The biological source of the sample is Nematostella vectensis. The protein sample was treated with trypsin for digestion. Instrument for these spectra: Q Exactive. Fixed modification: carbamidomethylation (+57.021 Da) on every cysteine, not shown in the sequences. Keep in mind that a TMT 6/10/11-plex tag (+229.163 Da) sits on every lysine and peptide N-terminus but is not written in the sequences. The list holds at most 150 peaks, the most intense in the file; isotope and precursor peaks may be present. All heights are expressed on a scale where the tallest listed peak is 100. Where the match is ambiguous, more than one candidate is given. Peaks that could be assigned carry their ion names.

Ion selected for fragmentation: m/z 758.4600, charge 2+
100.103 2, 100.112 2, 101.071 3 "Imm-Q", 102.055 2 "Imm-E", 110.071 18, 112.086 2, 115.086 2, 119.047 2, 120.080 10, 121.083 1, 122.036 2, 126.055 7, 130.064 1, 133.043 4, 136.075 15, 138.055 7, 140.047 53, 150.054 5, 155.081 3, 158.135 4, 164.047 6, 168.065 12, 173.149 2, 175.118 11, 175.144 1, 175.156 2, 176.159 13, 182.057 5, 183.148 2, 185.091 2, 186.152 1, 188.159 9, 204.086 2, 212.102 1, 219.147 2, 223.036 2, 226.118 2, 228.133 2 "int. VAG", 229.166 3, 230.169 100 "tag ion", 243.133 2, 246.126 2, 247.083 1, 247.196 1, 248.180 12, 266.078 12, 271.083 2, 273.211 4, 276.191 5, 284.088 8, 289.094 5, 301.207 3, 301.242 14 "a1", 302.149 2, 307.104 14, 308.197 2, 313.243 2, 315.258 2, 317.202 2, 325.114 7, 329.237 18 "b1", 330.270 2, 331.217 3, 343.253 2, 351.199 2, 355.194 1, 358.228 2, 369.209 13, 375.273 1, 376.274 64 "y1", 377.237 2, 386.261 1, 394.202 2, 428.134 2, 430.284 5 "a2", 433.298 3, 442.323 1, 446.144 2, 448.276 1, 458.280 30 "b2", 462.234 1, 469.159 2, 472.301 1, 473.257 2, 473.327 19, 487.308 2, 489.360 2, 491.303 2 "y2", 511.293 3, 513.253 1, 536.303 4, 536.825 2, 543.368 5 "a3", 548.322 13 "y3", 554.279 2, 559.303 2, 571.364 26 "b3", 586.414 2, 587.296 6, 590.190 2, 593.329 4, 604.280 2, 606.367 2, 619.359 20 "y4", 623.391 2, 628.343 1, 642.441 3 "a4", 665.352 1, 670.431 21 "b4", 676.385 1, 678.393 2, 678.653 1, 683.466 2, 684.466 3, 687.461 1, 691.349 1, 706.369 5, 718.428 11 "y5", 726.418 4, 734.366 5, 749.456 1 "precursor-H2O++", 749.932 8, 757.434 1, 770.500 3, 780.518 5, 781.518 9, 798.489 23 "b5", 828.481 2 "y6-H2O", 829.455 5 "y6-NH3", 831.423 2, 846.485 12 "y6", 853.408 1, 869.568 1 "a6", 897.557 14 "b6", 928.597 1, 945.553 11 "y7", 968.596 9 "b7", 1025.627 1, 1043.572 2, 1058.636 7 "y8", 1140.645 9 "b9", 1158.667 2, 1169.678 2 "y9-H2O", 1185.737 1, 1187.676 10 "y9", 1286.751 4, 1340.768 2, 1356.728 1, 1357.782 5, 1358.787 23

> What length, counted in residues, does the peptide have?
10 residues.

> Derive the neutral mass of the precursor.
Neutral mass = 2 × (m/z − 1.00728) = 1514.905 Da.

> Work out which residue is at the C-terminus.
Lysine (K).

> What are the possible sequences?
#1 VELVQVAGDK (0.99)